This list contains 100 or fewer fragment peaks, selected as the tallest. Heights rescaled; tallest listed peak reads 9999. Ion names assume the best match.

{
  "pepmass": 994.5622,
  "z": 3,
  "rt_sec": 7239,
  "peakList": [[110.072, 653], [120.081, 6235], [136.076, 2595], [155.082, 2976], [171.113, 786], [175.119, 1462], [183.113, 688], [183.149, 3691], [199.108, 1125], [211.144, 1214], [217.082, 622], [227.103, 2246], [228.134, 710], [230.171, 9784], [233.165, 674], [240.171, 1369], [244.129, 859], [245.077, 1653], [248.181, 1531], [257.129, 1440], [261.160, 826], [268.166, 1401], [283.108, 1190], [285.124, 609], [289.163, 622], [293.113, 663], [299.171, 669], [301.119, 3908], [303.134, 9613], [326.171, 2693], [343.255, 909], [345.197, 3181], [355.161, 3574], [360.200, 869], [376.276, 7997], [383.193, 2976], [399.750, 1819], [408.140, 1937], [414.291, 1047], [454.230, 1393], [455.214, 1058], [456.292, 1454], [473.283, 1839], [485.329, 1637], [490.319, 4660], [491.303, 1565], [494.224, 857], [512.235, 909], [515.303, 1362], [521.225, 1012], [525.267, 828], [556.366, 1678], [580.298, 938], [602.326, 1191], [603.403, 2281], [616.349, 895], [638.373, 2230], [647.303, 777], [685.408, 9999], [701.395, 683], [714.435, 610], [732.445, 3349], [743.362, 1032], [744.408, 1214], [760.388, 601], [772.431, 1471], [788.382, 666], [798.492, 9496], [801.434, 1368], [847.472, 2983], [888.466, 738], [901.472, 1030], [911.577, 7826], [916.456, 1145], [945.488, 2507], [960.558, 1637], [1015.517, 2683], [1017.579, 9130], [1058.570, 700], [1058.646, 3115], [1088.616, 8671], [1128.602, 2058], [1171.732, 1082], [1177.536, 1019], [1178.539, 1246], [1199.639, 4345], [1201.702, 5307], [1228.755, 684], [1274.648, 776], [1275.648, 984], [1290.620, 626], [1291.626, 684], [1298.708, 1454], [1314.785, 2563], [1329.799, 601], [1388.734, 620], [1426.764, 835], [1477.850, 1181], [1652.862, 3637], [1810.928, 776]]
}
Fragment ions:
immonium F 120.081
y1 175.119
whole tag 230.171
y2 289.163
internal QVA 299.171
b1 343.255
internal PEQ 355.161
y3 360.200
b2 414.291
internal PEQV 454.230
y4 473.283
b3 485.329
internal PEQVA 525.267
b4 556.366
y5 602.326
b5 685.408
y6 701.395
y7 772.431
b6 798.492
y8 901.472
b7 911.577
y9 1015.517
b8 1058.646
y10 1128.602
b9 1171.732
y11 1199.639
b10 1228.755
y12 1298.708
b11 1329.799
y13 1426.764
y15 1652.862
y17 1810.928
Proposed sequence: (+229.16)-LAAAEILFLGTPEQVAINEAVELANR
ID confidence: high
Modifications: a TMT 6/10/11-plex tag on the N-terminus | Chemical formula: C131[13C]4H222N33[15N]O41 | Theoretical neutral mass: 2980.6436 Da | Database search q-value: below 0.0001 | Species: Synechococcus elongatus | Observed mass: 2980.665 Da | Order not shown by the fragments: P12-E13

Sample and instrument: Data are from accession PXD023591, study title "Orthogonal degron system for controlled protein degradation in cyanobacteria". The sample is from Synechococcus elongatus PCC 7942 = FACHB-805. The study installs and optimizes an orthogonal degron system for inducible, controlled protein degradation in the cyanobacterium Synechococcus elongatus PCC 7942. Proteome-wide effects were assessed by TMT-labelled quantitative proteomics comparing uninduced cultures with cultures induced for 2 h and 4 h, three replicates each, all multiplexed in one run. Experimental condition: strain: PCC 7942; method: TMT labelling, nanoLC-MS/MS Q Exactive HF-X, HCD DDA; mixed conditions: uninduced, 2 h induced, 4 h induced degron system (3 replicates each). Digestion protease: trypsin.